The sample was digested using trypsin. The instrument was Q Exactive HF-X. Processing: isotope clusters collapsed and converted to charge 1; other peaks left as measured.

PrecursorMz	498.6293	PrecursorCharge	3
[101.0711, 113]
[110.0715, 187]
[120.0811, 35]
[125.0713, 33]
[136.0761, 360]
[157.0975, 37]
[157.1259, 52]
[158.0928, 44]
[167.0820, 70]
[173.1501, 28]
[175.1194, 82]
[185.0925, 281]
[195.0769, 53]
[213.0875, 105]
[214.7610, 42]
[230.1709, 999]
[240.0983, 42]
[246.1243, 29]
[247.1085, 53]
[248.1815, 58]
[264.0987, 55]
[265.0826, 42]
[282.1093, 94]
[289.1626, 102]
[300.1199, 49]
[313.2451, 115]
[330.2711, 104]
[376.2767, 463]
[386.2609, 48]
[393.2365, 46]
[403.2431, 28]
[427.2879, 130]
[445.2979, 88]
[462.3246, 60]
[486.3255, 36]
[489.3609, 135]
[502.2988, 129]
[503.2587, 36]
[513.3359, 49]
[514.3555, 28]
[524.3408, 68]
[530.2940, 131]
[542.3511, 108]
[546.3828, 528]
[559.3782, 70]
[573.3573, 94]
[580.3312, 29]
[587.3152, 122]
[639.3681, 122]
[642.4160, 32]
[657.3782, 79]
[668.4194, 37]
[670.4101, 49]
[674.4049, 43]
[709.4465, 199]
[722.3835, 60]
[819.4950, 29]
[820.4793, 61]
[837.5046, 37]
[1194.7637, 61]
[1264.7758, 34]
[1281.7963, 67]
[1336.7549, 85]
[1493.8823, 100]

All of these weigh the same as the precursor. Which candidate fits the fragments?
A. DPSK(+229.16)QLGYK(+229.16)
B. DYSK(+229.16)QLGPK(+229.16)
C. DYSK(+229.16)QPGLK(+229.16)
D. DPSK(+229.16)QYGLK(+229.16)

DPSK(+229.16)QYGLK(+229.16), choice D.

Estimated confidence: 0.99
Interpreted peaks:
376.2767 y1
489.3609 y2
546.3828 y3
709.4465 y4
837.5046 y5
1194.7637 y6
1281.7963 y7
213.0875 b2
300.1199 b3
657.3782 b4
820.4793 y5-NH3
1264.7758 y7-NH3
195.0769 b2-H2O
282.1093 b3-H2O
639.3681 b4-H2O
185.0925 a2
1493.8823 parent
427.2879 internal-SK(+229.16)-H2O
445.2979 internal-SK(+229.16)
486.3255 internal-K(+229.16)Q
524.3408 internal-PSK(+229.16)-H2O
542.3511 internal-PSK(+229.16)
573.3573 internal-SK(+229.16)Q
670.4101 internal-PSK(+229.16)Q
101.0711 immonium Q
136.0761 immonium Y
230.1709 whole tag